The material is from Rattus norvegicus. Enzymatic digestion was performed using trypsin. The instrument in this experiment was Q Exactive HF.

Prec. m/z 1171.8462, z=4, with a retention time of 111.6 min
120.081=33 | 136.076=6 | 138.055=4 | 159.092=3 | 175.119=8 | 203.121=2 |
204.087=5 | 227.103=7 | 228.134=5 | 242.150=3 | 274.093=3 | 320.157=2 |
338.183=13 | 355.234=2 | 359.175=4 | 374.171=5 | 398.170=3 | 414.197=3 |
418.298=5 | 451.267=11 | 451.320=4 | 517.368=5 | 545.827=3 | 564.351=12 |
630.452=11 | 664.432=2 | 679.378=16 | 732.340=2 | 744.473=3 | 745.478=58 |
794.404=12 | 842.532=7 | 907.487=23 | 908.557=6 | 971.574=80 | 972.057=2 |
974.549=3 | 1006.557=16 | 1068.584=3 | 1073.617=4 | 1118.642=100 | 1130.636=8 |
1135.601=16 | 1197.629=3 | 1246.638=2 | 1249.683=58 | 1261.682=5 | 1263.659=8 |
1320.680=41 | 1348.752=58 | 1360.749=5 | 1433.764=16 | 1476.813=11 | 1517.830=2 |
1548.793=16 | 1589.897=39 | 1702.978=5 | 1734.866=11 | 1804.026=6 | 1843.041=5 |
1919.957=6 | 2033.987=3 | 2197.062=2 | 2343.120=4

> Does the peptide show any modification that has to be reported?
Yes, the peptide carries a TMTpro tag on the N-terminus.

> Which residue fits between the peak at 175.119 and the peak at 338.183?
Difference 163.064, in line with tyrosine (Y) (residue mass 163.063).

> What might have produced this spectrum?
(tmtpro)-IVLDPEFMVQLLTGVYYAMYNGQWDLGQEVLDDIIYR
P(correct): 99%

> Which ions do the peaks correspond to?
b7	1118.64
b6	971.57
b4	745.48
b8	1249.68
b9	1348.75
y11	1320.68
b11	1589.90
F immonium	120.08
y7	907.49
y13	1548.79
y12	1433.76
y5	679.38
y9	1135.60
y8	1006.56
y2	338.18
y6	794.40
y4	564.35
y14	1734.87
b10	1476.81
b3	630.45
y3	451.27
y10	1263.66
y1	175.12
int(PE)	227.10
b5	842.53
Y immonium	136.08
y16	1919.96
b13	1804.03
int(PEF)	374.17
b2	517.37
int(VQ)	228.13
b1	418.30
b12	1702.98
b14-H2O	1843.04
int(MVQ)	359.18
y17	2033.99
W immonium	159.09
int(QL)	242.15
int(YYA)	398.17
int(DLGQ)	414.20
int(QLL)	355.23
int(PEFMVQ)	732.34
y18	2197.06
y10-NH3	1246.64